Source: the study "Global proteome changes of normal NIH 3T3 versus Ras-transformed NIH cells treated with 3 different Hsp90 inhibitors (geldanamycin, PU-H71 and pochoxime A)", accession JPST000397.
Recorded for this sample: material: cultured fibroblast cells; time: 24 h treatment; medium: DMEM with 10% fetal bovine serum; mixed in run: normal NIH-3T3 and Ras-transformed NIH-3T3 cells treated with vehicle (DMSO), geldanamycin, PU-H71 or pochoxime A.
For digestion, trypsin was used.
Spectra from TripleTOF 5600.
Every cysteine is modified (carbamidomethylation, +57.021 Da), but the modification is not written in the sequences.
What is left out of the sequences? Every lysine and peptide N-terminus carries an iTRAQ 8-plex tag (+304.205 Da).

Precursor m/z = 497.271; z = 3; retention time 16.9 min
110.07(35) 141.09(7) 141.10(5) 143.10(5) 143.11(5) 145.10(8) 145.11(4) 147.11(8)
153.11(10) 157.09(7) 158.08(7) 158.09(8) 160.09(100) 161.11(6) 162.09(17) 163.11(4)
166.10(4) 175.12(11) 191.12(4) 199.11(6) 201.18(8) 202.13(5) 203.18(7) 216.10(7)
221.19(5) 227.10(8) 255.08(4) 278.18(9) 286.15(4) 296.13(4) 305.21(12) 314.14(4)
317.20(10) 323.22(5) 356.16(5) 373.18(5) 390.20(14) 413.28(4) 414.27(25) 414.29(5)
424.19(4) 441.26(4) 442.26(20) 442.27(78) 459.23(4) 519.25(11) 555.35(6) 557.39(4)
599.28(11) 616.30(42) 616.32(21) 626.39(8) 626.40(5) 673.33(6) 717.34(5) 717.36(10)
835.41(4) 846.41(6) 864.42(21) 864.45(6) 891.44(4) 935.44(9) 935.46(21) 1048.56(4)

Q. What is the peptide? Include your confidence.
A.
- HIAFTPESQR | confident

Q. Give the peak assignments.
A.
442.27: b1
616.30: y5
110.07: imm. H
414.27: a1
935.46: y8
864.42: y7
390.20: y3
305.21: whole tag
175.12: y1
599.28: y5-NH3
519.25: y4
717.36: y6
278.18: b2 2+
626.39: b3
158.09: y1-NH3
216.10: internal SQ
555.35: b2
846.41: y7-H2O
373.18: y3-NH3
286.15: y2-NH3
1048.56: y9
459.23: y8-H2O 2+